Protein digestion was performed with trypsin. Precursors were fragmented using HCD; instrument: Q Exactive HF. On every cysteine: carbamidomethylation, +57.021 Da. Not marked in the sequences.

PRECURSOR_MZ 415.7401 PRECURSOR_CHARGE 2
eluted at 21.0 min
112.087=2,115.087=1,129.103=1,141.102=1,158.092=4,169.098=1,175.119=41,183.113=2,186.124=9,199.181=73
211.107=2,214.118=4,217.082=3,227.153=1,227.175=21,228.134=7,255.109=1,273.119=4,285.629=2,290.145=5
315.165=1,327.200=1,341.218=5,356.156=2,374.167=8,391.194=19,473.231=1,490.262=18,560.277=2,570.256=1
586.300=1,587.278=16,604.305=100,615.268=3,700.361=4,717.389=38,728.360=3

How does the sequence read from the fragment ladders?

The 2+ precursor at m/z 415.7401 corresponds to a neutral mass of 829.466 Da.

y ladder as read from the C-terminus, with water plus a proton (19.018) as the base:
y1 175.119: +156.101 = R
y2 290.145: +115.026 = D
y3 391.194: +101.049 = T
y4 490.262: +99.068 = V
y5 604.305: +114.043 = N
y6 717.389: +113.084 = L/I
Delta (MH+ - last y): 113.08 = L/I

In the b series, reading runs from the N-terminus and begins at a proton (1.007):
b2 227.175: +226.168 = a mass that would fit L/I + L/I
b3 341.218: +114.043 = N

The spectrum is assigned to ILNVTDR, calculated mass 829.466 Da. The steps do not tell L from I, so the letters chosen there are not shown by the ladders.

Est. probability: 99%
Explained peaks: 112.087 is imm R-NH3, 158.092 is y1-NH3, 175.119 is y1, 186.124 is internal NV-CO, 199.181 is a2, 214.118 is internal NV, 217.082 is internal TD, 227.175 is b2, 228.134 is internal LN, 273.119 is y2-NH3, 290.145 is y2, 315.165 is internal NVT, 327.200 is internal LNV, 341.218 is b3, 374.167 is y3-NH3, 391.194 is y3, 473.231 is y4-NH3, 490.262 is y4, 586.300 is y5-H2O, 587.278 is y5-NH3, 604.305 is y5, 700.361 is y6-NH3, 717.389 is y6